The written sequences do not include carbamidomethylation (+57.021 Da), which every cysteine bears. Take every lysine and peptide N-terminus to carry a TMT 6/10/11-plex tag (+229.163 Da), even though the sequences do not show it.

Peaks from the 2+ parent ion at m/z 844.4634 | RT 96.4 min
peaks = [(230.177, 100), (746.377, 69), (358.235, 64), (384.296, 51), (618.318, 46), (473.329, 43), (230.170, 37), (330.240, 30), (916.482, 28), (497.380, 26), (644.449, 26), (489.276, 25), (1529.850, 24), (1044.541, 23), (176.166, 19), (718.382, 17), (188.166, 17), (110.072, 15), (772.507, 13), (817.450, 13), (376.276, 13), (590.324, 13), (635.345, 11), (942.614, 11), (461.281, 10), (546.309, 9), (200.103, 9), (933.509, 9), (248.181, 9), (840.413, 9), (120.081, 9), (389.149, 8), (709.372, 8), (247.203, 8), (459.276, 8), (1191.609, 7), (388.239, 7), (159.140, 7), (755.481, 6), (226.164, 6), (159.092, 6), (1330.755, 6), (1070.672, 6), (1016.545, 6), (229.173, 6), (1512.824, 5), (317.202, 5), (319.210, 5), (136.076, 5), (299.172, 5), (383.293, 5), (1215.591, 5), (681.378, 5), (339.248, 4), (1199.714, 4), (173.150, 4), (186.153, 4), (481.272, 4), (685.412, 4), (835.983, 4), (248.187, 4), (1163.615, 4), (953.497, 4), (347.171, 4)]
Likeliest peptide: SAASYMLFDPK
Chance of being right: 90%
Not ruled out: none in contention
Modifications: only the fixed ones
Calculated mass: 1686.9057 Da
Share of listed intensity explained: 17%
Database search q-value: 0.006
Protein's organism: Homo sapiens
Ion assignments: {"imm(F)": 120.08, "imm(Y)": 136.08, "tag ion": 230.17, "b1": 317.20, "y1": 376.28, "b2": 388.24, "b3": 459.28, "y2": 473.33, "y6-H2O++": 481.27, "b4": 546.31, "a5": 681.38, "b5": 709.37, "b6": 840.41, "b7": 953.50, "b9": 1215.59}

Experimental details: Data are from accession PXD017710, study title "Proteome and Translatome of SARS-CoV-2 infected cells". The sample under study is from Homo sapiens. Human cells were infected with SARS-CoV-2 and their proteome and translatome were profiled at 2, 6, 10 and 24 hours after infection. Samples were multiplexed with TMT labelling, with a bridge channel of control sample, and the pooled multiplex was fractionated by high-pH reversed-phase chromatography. The peptides come from proteins digested with trypsin. Data were collected with HCD fragmentation on Q Exactive HF.